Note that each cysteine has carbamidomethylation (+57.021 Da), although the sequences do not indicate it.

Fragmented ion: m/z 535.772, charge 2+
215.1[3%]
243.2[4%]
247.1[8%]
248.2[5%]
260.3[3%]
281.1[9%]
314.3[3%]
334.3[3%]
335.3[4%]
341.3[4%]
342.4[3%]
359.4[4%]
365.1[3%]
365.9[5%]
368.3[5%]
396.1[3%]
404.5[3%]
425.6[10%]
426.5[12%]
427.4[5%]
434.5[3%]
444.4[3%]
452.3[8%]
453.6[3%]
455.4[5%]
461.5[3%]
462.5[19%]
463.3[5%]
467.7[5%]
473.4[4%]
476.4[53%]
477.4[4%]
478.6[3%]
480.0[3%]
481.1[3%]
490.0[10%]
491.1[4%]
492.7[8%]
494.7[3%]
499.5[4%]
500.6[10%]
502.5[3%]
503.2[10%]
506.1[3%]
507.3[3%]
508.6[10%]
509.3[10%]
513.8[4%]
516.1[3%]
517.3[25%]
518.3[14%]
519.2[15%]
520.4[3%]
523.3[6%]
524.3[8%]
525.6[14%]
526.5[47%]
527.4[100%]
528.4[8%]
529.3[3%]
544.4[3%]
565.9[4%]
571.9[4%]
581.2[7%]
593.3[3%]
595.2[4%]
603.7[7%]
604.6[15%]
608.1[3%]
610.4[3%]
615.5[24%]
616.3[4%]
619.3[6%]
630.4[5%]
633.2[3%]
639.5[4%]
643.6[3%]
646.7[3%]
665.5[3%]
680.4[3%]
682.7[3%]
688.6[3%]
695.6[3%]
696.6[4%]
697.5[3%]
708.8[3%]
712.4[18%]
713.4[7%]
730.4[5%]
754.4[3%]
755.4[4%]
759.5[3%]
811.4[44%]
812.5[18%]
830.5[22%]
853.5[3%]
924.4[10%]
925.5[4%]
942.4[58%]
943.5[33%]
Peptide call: KMVMESFAK
Confidence in the match: high
Calculated monoisotopic mass: 1069.5300 Da
Intensity explained: 28%
Observed mass: 1069.529 Da
Residues the ladder does not order: M4-E5, S6-F7
Interpreted peaks:
452.3,y4
712.4,y6
811.4,y7
942.4,y8
619.3,b5
853.5,b7
924.4,b8
341.3,b3-H2O
526.5,parent-H2O^2
713.4,y6 M+1
812.5,y7 M+1
943.5,y8 M+1

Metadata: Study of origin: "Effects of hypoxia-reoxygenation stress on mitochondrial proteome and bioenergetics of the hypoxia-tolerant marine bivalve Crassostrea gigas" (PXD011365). Sample: Magallana gigas. Sample details: material: gill mitochondria; extract: phosphoprotein-enriched mitochondrial proteins. Protease for the digest: trypsin. Fragment tolerance: 0.5 m/z.